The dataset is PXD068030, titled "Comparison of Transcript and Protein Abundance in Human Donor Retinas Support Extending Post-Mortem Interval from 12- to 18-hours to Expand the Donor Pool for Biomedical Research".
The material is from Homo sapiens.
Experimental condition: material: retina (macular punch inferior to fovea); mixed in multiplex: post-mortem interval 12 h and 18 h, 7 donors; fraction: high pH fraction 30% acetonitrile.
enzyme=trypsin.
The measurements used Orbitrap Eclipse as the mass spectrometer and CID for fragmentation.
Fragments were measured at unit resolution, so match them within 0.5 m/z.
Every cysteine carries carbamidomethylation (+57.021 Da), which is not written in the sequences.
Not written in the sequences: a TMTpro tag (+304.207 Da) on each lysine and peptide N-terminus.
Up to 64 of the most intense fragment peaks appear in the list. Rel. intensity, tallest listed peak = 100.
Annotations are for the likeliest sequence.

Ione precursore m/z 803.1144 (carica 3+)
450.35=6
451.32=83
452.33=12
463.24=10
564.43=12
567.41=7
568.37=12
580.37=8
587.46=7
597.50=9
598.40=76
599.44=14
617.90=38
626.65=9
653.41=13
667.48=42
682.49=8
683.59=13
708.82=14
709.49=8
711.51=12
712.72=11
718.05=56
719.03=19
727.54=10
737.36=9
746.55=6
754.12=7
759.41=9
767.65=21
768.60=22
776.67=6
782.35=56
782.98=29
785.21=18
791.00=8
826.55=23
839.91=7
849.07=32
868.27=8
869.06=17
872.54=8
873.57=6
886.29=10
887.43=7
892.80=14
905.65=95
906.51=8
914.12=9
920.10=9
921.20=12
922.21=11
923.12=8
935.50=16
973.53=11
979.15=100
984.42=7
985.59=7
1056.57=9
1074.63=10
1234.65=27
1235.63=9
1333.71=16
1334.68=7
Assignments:
979.15 → b15^2
905.65 → b14^2
451.32 → y1
598.40 → y2
718.05 → b11^2
782.35 → b12-H2O^2
667.48 → b10^2
617.90 → b9^2
849.07 → b13^2
1234.65 → b9
826.55 → y4
935.50 → a6
1333.71 → b10
599.44 → y2 isotope
711.51 → y3
568.37 → b8^2
452.33 → y1 isotope
973.53 → y5
1074.63 → y6
1235.63 → b9 isotope
1056.57 → y6-H2O
580.37 → y2-H2O
587.46 → y7^2
1334.68 → b10 isotope
839.91 → b13-H2O^2
Best candidate: TLDTDLDGVVTFDLFK - high
PTMs: only the fixed ones
Backbone bonds with an ion: 8 of 15
Protein: Calpain-1 catalytic subunit (CAPN1, P07384)
Position in protein: 691-706
Taxon: Homo sapiens
Precursor neutral mass: 2406.321 Da
Residues whose order the peaks leave open: T1-G8